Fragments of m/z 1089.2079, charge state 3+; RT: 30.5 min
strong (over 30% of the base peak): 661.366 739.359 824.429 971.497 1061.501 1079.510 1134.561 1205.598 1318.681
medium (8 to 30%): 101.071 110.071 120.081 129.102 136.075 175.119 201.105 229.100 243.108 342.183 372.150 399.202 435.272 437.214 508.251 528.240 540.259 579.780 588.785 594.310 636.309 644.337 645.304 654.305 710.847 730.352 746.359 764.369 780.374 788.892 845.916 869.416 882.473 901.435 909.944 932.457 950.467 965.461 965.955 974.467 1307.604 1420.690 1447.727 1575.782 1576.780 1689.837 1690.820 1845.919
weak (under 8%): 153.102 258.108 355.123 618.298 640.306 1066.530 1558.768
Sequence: EGIHAQQK(+58.01)EPMIGVNQELAYFYPELFR [likely]
Precursor neutral mass: 3264.602 Da
Peak identities:
- y1 +R, 175.119
- y3 +LF, 435.272
- y5 +PE, 661.366
- y6 +Y, 824.429
- y7 +F, 971.497
- y8 +Y, 1134.561
- y9 +A, 1205.598
- y10 +L, 1318.681
- y11 +E, 1447.727
- y12 +Q, 1575.782
- y13 +N, 1689.837
- y15 +GV, 1845.919
- b4, 437.214
- b5 +A, 508.251
- b6 +Q, 636.309
- b7 +Q, 764.369
- b8 +K(+58.01), 950.467
- b9 +E, 1079.510
- b9++, 540.259
- b10++ +P, 588.785
- b11 +M, 1307.604
- b11++, 654.305
- b12 +I, 1420.690
- b12++, 710.847
- b13++ +G, 739.359
- b14 +V, 1576.780
- b14++, 788.892
- b15 +N, 1690.820
- b15++, 845.916
- b16++ +Q, 909.944
- b17++ +E, 974.467
- b19++ +LA, 1066.530
- y5-NH3, 644.337
- b6-H2O, 618.298
- b7-H2O, 746.359
- b8-H2O, 932.457
- b9-H2O, 1061.501
- b10-H2O++, 579.780
- b11-H2O++, 645.304
- b13-H2O++, 730.352
- b14-H2O, 1558.768
- b14-NH3++, 780.374
- b16-NH3++, 901.435
- b17-H2O++, 965.461
- b17-NH3++, 965.955
- internal PM-CO, 201.105
- internal PM, 229.100
- internal NQ, 243.108
- internal QE, 258.108
- internal PMI, 342.183
- internal NQE, 372.150
- imm Q, 101.071
- imm H, 110.071
- imm F, 120.081
- imm Y, 136.075

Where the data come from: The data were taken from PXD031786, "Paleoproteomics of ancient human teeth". Species of origin: Homo sapiens. Conditions of this sample: material: ancient tooth. The sample was digested using trypsin. MS used: Orbitrap Exploris 480.